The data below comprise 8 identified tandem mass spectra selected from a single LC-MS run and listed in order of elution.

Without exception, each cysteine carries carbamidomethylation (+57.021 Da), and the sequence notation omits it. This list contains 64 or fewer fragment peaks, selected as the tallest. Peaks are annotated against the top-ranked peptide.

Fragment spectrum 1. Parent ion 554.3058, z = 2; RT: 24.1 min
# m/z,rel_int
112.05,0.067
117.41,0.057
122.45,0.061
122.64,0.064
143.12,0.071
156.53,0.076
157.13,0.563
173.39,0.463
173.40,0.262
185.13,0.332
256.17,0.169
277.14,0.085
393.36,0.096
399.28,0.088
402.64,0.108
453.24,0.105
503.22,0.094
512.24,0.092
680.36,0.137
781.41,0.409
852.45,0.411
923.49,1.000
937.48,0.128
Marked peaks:
680.36	y6
781.41	y7
852.45	y8
923.49	y9
185.13	b2
256.17	b3
453.24	y9-H2O^2
157.13	a2
Candidate peptides:
- AIAATFTTSPK	90%
Modified residues: none; Matched intensity: 63%

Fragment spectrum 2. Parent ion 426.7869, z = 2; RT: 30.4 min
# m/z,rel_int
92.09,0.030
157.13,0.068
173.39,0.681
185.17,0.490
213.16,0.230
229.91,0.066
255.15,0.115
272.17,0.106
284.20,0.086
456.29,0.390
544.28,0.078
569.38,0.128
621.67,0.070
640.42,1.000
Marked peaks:
272.17	y2
456.29	y4
569.38	y5
640.42	y6
213.16	b2
284.20	b3
255.15	y2-NH3
185.17	a2
Candidate peptides:
- LVAIAIPR	99%
Modified residues: none; Matched intensity: 72%

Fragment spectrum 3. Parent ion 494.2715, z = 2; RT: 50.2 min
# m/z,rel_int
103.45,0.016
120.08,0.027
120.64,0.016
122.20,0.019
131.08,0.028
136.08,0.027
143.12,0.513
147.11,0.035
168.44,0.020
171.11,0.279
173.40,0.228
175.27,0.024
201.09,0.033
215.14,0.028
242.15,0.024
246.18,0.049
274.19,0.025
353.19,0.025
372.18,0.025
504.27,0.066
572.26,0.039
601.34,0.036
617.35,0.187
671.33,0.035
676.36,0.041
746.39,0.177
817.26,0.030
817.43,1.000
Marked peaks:
147.11	y1
246.18	y2
504.27	y4
617.35	y5
746.39	y6
817.43	y7
171.11	b2
242.15	b3
353.19	b4-H2O
143.12	a2
201.09	int. AE
Candidate peptides:
- AVAEIEEVK	99%
Modified residues: none; Matched intensity: 78%

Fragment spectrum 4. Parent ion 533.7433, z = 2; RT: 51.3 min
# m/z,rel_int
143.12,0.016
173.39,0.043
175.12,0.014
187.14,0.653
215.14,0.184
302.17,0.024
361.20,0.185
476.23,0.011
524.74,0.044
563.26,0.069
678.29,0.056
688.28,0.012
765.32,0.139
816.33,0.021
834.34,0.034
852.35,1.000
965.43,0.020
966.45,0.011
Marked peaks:
175.12	y1
361.20	y2
476.23	y3
563.26	y4
678.29	y5
765.32	y6
852.35	y7
965.43	y8
215.14	b2
302.17	b3
834.34	y7-H2O
688.28	b7-H2O
187.14	a2
524.74	prec-H2O^2
Candidate peptides:
- TLSSDSDWR	99%
Modified residues: none; Matched intensity: 96%

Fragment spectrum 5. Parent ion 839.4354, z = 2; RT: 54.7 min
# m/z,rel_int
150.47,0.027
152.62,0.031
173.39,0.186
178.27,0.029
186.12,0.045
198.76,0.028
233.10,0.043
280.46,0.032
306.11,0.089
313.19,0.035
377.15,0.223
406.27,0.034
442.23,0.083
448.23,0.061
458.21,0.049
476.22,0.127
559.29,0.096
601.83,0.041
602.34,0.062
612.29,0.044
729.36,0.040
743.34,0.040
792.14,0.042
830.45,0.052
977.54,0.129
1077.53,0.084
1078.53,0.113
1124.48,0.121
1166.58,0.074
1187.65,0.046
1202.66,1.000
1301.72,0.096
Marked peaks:
977.54	y9
1202.66	y11
601.83	y11^2
1301.72	y12
306.11	b3
377.15	b4
476.22	b5
458.21	b5-H2O
Candidate peptides:
- SM(ox)AAVPQPSFIASSLR	90%
Modified residues: oxidation on M2; Matched intensity: 55%

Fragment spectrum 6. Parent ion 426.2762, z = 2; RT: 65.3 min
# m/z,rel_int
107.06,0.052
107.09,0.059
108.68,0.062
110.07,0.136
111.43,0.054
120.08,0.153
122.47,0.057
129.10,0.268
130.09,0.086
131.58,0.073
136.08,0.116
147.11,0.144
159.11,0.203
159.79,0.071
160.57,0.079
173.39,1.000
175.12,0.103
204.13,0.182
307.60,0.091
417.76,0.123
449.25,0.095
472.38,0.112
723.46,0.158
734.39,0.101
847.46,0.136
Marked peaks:
147.11	y1
204.13	y2
723.46	y7
129.10	y1-H2O
130.09	y1-NH3
417.76	prec-NH3^2
110.07	imm H
Candidate peptides:
- KGHLVIGK	90%
Modified residues: none; Matched intensity: 30%

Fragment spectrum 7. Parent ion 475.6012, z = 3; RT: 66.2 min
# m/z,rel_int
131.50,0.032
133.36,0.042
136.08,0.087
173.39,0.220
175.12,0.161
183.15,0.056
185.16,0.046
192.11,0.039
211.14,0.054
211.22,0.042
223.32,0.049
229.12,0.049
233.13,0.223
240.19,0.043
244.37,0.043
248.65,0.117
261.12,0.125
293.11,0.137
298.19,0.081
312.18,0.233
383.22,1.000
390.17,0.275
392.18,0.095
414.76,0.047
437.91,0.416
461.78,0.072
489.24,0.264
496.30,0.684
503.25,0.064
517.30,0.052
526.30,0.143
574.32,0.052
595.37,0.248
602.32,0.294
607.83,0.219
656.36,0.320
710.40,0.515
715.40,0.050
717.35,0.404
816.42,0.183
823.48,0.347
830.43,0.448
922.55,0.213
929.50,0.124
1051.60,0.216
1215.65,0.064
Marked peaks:
175.12	y1
312.18	y2
383.22	y3
192.11	y3^2
496.30	y4
248.65	y4^2
595.37	y5
298.19	y5^2
710.40	y6
823.48	y7
922.55	y8
461.78	y8^2
1051.60	y9
526.30	y9^2
607.83	y10^2
656.36	y11^2
437.91	y11^3
211.14	b2
503.25	b4
602.32	b5
715.40	b6
830.43	b7
929.50	b8
183.15	a2
574.32	a5
229.12	int. EV
233.13	int. PY-CO
261.12	int. PY
293.11	int. YE
390.17	int. PYE
392.18	int. YEV
489.24	int. PYEV
717.35	int. PYEVLD
136.08	imm Y
Candidate peptides:
- IPYEVLDVIAHR	99%
Modified residues: none; Matched intensity: 90%

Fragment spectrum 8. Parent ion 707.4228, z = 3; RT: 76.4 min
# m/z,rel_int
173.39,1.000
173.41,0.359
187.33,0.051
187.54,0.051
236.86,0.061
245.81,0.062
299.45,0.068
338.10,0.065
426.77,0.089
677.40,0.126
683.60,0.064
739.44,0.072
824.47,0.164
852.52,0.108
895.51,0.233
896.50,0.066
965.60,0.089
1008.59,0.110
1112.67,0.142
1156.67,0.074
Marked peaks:
677.40	y7
824.47	y8
895.51	y9
1008.59	y10
739.44	b7
852.52	b8
426.77	b8^2
965.60	b9
1112.67	b10
Candidate peptides:
- LPKDTAILLFLAFAAAFAVK	90%
Modified residues: none; Matched intensity: 37%

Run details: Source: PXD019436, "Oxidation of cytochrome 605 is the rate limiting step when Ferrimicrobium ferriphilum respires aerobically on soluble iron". Sample: Ferrimicrobium acidiphilum DSM 19497. Conditions of this sample: run type: fraction series; strain: DSM 19497; material: cells; fraction: basic reverse phase fraction 01. Digestion protease: trypsin. Fragmentation: HCD; instrument: Orbitrap Fusion.